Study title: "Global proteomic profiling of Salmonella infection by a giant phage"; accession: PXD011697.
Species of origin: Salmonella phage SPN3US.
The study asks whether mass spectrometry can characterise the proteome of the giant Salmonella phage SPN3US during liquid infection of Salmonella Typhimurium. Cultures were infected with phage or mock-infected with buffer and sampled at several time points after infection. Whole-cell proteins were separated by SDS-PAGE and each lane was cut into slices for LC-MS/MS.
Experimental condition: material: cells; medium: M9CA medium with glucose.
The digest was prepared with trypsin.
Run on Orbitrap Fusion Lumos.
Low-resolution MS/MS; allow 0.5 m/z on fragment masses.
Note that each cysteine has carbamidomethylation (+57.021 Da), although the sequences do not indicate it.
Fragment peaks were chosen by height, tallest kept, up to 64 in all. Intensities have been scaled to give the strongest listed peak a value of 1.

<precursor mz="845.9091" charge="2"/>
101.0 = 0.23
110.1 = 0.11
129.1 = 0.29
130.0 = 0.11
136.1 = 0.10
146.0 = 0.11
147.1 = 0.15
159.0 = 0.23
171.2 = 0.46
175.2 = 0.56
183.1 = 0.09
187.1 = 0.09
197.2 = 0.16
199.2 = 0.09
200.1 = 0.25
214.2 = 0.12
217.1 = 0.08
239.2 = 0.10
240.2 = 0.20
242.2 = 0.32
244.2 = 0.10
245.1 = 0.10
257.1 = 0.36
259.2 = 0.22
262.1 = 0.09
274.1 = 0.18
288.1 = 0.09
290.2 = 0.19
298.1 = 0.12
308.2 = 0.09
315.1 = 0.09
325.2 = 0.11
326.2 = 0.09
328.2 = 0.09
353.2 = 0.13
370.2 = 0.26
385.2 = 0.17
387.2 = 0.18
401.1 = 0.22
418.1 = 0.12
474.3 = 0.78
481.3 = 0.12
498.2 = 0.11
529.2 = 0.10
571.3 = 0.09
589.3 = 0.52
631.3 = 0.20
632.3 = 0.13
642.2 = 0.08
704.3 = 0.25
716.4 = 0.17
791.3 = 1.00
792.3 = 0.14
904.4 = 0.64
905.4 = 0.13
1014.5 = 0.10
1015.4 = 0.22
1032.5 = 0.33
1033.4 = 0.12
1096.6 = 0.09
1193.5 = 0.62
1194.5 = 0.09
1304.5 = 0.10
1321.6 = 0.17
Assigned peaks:
- 171.2: b2
- 175.2: y1
- 214.2: a3
- 242.2: b3
- 257.1: y2-NH3
- 274.1: y2
- 353.2: b4-NH3
- 370.2: b4
- 387.2: y3
- 474.3: y4
- 481.3: b5-NH3
- 498.2: b5
- 571.3: y5-H2O
- 589.3: y5
- 704.3: y6
- 791.3: y7
- 792.3: y7 isotope
- 904.4: y8
- 905.4: y8 isotope
- 1015.4: y9-H2O
- 1033.4: y9
- 1193.5: y10
- 1194.5: y10 isotope
- 1304.5: b12
- 1321.6: y11
Putative IDs: {"LGAQQCQ(deam)LSDDSLVR": "90%", "LGAQQ(deam)CQLSDDSLVR": "5%"}
These differ only in where the modification sits.
Mods: deamidation on Q7 | Monoisotopic mass: 1689.7992 Da | Precursor mass error: +2.6 ppm | Explained intensity: 58% | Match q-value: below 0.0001 | Observed mass: 1689.804 Da | Order not fixed by the main ion series: L1-G2